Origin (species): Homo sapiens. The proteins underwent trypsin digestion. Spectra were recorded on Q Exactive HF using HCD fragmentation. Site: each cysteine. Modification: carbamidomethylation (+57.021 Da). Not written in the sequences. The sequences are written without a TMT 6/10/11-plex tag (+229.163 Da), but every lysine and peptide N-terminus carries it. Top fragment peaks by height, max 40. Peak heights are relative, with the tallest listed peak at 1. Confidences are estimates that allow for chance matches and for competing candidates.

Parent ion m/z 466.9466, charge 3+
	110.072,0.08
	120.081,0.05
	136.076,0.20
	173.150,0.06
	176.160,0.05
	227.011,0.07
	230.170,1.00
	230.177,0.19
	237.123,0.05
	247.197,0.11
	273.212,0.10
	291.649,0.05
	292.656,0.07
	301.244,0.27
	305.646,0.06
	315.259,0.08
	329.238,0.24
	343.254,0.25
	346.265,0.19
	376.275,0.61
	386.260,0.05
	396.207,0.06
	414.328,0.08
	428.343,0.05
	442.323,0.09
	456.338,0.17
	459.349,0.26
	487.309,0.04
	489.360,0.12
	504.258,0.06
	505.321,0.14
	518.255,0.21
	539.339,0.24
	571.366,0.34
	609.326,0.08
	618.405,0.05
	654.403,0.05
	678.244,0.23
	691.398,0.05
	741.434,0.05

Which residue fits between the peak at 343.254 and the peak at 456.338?
A difference of 113.084 is observed; it matches leucine or isoleucine (L/I), residue mass 113.084.

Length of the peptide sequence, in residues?
Residues: 8.

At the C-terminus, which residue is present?
K, lysine.

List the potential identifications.
LLDTSTYK
Certainty: secure

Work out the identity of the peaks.
376.275	y1
539.339	y2
343.254	b1
456.338	b2
571.366	b3
654.403	b4-H2O
741.434	b5-H2O
315.259	a1
428.343	a2
136.076	imm. Y
230.170	tag ion

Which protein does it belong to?
Phosphomevalonate kinase (PMVK, Q15126), residues 62 to 69.

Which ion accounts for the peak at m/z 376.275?
Ion: y1. m/z: 376.275. Corresponds to the last residue (K), charge 1+.